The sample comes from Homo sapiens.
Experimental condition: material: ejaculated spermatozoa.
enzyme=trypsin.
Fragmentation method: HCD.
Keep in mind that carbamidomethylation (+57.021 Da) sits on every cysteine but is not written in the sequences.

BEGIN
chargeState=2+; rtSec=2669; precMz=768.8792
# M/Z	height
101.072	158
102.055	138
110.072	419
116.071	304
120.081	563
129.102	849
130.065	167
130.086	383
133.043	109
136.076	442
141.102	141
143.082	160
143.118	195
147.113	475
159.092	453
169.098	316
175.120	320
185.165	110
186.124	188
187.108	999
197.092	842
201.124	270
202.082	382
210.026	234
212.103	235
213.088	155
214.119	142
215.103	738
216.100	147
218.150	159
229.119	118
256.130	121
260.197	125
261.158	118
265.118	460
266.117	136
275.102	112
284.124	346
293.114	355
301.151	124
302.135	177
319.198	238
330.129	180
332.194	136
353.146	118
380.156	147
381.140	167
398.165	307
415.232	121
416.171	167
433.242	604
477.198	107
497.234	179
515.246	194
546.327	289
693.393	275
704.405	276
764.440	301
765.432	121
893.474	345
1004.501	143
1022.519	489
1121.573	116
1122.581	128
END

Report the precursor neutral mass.
Result 1535.744 Da; calc: (m/z − 1.00728) × 2.

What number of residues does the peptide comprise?
14 residues long.

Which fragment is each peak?
y1 +K	147.113
y2 +A	218.150
y3 +T	319.198
y4 +N	433.242
y5 +I	546.327
y6 +F	693.393
y7 +A	764.440
y8 +E	893.474
y9 +E	1022.519
y10 +V	1121.573
b2 +[Acetyl]-TA	215.103
b3 +S	302.135
b5 +NV	515.246
y1-H2O	129.102
y1-NH3	130.086
y2-NH3	201.124
y4-H2O	415.232
y9-H2O	1004.501
b2-H2O	197.092
b3-H2O	284.124
b4-H2O	398.165
b5-H2O	497.234
a1	116.071
a2	187.108
int NV-CO	186.124
int SN	202.082
int NV	214.119
int NT	216.100
int VE	229.119
int FI	261.158
int SNV	301.151
int EEA	330.129
int EEAF	477.198
E immonium	102.055
F immonium	120.081
y10 isotope	1122.581

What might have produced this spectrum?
{"[Acetyl]-TASNVEEAFINTAK": "high, 99%"}

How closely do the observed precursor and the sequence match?
By calculation the m/z is 768.8807, which means an error of -1.9 ppm.

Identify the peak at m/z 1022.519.
m/z: 1022.519 | Ion: y9 | Description: the last 9 residues (EEAFINTAK), charge 1+

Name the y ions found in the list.
y1, y2, y3, y4, y5, y6, y7, y8, y9 and y10.